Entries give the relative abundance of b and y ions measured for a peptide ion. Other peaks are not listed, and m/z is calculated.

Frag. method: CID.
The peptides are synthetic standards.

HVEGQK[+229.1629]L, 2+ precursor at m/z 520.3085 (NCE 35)
237.135 37 b2
366.177 16 b3
402.245 2 y5²⁺
423.199 4 b4
451.779 5 y6²⁺
454.761 46 b6²⁺
489.360 20 y2
551.257 5 b5
617.418 5 y3
674.440 24 y4
803.482 100 y5
902.551 9 y6

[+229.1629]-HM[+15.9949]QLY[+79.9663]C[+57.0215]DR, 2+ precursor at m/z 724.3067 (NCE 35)
290.146 5 y2
367.229 59 b1
378.207 2 b4²⁺
403.649 3 y5²⁺
450.177 36 y3
467.678 5 y6²⁺
499.722 9 b5²⁺
514.265 20 b2
579.737 2 b6²⁺
637.251 21 b7²⁺
642.323 34 b3
755.407 22 b4
806.290 27 y5
934.349 19 y6
998.437 17 b5
1081.384 43 y7
1158.468 8 b6
1273.494 100 b7

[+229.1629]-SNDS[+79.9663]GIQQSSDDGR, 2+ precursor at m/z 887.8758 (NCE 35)
317.202 6 b1
347.167 32 y3
382.662 1 y7²⁺
431.245 11 b2
446.691 2 y8²⁺
462.194 5 y4
503.233 4 y9²⁺
546.272 100 b3
549.226 11 y5
615.243 75 y11²⁺
636.258 24 y6
672.757 4 y12²⁺
713.270 10 b4
729.778 11 y13²⁺
764.317 16 y7
770.292 4 b5
892.375 2 y8
1005.460 5 y9
1011.435 15 b7
1062.481 74 y10
1139.493 17 b8
1226.525 2 b9
1229.479 41 y11
1313.557 4 b10
1344.506 3 y12
1428.584 26 b11
1458.549 3 y13
1543.611 42 b12
1600.633 5 b13